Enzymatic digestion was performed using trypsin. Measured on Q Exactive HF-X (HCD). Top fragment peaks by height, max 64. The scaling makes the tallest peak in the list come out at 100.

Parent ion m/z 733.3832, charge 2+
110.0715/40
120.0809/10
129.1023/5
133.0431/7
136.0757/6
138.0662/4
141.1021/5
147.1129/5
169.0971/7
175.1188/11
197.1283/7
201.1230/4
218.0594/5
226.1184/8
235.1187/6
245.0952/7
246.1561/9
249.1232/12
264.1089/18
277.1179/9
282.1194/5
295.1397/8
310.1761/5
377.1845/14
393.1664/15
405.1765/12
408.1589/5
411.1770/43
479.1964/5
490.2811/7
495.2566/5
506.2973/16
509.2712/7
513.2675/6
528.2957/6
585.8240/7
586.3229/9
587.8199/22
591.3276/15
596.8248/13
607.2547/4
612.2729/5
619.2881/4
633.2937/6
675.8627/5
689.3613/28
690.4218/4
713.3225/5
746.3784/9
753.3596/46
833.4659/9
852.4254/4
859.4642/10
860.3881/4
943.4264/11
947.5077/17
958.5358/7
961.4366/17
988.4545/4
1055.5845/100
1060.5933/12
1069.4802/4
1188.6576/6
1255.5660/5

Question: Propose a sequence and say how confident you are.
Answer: SWHPVLISNQER [99%]

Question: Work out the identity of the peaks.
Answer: 175.1188 (y(1)); 633.2937 (y(5)); 746.3784 (y(6)); 859.4642 (y(7)); 958.5358 (y(8)); 1055.5845 (y(9)); 528.2957 (y(9) 2+); 596.8248 (y(10) 2+); 411.1770 (b(3)); 833.4659 (b(7)); 587.8199 (y(10)-H2O 2+); 393.1664 (b(3)-H2O); 197.1283 (internal PV); 201.1230 (internal IS); 235.1187 (internal HP); 110.0715 (Imm-H)

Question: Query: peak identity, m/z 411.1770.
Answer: Ion: b(3). m/z: 411.1770. Corresponds to the first 3 residues (SWH), charge 1+.

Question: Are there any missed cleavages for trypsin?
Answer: No, none.

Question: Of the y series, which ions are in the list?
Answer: y1, y5, y6, y7, y8, y9 and y10.